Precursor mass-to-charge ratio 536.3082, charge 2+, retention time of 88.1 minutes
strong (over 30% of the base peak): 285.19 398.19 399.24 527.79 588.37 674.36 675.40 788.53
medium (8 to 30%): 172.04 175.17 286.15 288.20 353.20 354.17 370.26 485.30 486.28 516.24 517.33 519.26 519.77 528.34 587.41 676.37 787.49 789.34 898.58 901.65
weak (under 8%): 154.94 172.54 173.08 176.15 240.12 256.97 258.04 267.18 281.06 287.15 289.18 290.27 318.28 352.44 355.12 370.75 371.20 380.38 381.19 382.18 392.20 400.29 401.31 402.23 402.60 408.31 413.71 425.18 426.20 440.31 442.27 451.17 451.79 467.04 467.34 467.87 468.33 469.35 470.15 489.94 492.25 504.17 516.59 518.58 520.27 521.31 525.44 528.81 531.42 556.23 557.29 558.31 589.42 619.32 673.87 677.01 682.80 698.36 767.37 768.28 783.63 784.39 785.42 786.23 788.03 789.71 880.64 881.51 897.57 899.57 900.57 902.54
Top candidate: GNLLSADLLR 99%
Mods: none
Monoisotopic mass: 1070.6084 Da
Mass error: -6.1 ppm
Cleavages seen: 8 of 9
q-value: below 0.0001
Taxon: Prymnesium parvum
Precursor neutral mass: 1070.602 Da
Annotated peaks: {"b2": 172.04, "y1": 175.17, "b3-H2O": 267.18, "b3": 285.19, "y2": 288.20, "a4": 370.26, "b4-NH3": 381.19, "b4": 398.19, "y3": 401.31, "b5-NH3": 468.33, "b5": 485.30, "y4": 516.24, "parent-H2O++": 527.79, "b6": 556.23, "y5": 587.41, "y6": 674.36, "b8-NH3": 767.37, "y7": 787.49, "b9": 897.57, "y8": 900.57}

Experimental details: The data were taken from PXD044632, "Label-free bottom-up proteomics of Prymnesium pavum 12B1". The origin of the sample is Prymnesium parvum. Sample conditions: strain: 12B1; material: lyophilized cell pellet; extract: tryptic peptides (urea/SDS lysate). Digestion protease: trypsin. Spectra were recorded on Orbitrap Fusion using CID fragmentation. Fragment masses are of low resolution, good to about 0.5 m/z.